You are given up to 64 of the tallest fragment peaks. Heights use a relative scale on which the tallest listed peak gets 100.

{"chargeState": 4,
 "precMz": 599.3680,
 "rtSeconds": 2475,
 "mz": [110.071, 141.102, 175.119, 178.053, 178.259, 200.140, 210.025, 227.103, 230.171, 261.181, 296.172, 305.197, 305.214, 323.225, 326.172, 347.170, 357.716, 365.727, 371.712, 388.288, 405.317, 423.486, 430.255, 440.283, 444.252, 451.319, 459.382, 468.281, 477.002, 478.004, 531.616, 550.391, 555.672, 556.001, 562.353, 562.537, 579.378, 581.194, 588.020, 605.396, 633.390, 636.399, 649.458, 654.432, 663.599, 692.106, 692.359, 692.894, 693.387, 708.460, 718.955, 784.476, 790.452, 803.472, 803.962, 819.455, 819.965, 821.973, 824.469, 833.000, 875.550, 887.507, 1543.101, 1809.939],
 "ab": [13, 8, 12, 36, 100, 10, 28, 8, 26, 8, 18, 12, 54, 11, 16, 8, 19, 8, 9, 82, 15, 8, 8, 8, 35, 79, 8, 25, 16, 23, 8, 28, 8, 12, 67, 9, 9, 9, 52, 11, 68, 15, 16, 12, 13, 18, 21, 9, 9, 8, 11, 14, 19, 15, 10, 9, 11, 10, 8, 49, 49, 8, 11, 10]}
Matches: {"K[TMTpro]EAPPMEK[TMTpro]PEVVK[TMTpro]": "90%"}
Modifications: a TMTpro tag on K1, a TMTpro tag on K8 and a TMTpro tag on K13 | Theoretical neutral mass: 2393.4174 Da | Precursor error: +10.6 ppm | Explained intensity: 44% | Bond coverage: 10 of 12 | Protein: Small ribosomal subunit protein uS19 (Rps15, P62843) | Residues the ladder does not order: K1-E2, P9-E10
Annotation:
cleaved tag	305.21
int(PEV)	326.17
b4^2	365.73
a1	405.32
y1	451.32
y2	550.39
y9^3	555.67
y9^3 13C	556.00
b2	562.35
y10^3	588.02
a3	605.40
b3	633.39
y3	649.46
y6^2	654.43
y7^2	718.96
y8^2	784.48
int(PMEK[TMTpro])	790.45
y9^2	833.00
y5	875.55

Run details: The material is from Mus musculus. Experimental condition: material: heart. Proteolytic enzyme: trypsin. Spectra from Orbitrap Fusion Lumos, fragmentation method HCD.